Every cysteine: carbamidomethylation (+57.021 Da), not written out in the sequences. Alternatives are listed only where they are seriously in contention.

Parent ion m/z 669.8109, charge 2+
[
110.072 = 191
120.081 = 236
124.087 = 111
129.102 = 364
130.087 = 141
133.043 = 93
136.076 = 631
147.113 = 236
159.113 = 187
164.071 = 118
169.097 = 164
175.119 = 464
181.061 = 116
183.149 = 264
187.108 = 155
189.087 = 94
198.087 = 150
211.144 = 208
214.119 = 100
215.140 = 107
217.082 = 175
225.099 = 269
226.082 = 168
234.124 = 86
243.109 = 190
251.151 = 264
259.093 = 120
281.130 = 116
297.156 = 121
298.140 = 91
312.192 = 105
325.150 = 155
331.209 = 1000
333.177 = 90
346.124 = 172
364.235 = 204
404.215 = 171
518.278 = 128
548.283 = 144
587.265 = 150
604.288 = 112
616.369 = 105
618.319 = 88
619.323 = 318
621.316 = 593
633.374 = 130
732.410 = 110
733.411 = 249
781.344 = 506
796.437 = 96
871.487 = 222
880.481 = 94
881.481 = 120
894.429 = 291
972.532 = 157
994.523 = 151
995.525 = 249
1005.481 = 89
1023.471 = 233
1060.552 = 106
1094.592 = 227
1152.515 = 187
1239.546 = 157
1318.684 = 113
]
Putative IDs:
1. VSEEICPWYR: 0.99
Modified residues: only the fixed ones | Chemical formula: C60H87N15O18S | Calculated monoisotopic mass: 1337.6074 Da | Bond coverage: 7 of 9 | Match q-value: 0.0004 | Order not shown by the fragments: P7-Y9
Fragment annotation: {"y1 +R": 175.119, "y4 +PWY": 621.316, "y5 +C": 781.344, "y6 +I": 894.429, "y7 +E": 1023.471, "y8 +E": 1152.515, "y9 +S": 1239.546, "b2 +VS": 187.108, "y4-NH3": 604.288, "b2-H2O": 169.097, "b3-H2O": 298.140, "a2": 159.113, "SEE internal": 346.124, "immonium C(cam)": 133.043, "immonium Y": 136.076}

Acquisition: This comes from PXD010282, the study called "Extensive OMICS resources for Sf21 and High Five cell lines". Species listed for the study: Spodoptera frugiperda and Trichoplusia ni. Sample conditions: strain: Sf21; material: cells; extract: tryptic peptides, high pH reversed-phase prefractionated; method: MaxQuant Andromeda peak list, HCD FTMS. Enzymatic digestion was performed using trypsin. Fragments with a clear isotope pattern were recalculated as singly charged ions.